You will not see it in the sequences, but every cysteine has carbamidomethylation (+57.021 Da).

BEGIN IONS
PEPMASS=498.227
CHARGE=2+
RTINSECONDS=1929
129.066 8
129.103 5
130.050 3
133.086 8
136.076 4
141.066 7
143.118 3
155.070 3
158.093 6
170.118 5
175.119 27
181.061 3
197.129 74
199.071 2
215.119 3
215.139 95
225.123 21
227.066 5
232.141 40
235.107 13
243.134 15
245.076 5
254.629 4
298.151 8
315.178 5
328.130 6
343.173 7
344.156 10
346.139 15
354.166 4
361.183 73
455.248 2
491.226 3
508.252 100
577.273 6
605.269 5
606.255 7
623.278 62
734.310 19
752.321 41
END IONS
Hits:
  DKEDQ[Deamidated]FGR 0.55
  DKEDFQ[Deamidated]GR 0.35
These differ by one swap of neighbours.
Annotated peaks for the leading candidate:
175.119 y1
232.141 y2
508.252 y4
254.629 y4^2
623.278 y5
752.321 y6
158.093 y1-NH3
491.226 y4-NH3
605.269 y5-H2O
606.255 y5-NH3
734.310 y6-H2O
227.066 ED-H2O internal
245.076 ED internal

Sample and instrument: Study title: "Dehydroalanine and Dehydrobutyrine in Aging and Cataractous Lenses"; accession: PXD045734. Organism(s): Homo sapiens. Recorded for this sample: material: lens fiber cells; extract: urea-insoluble fraction; lens region: outer nucleus. Proteolysis: trypsin. Acquisition: HCD on Q Exactive.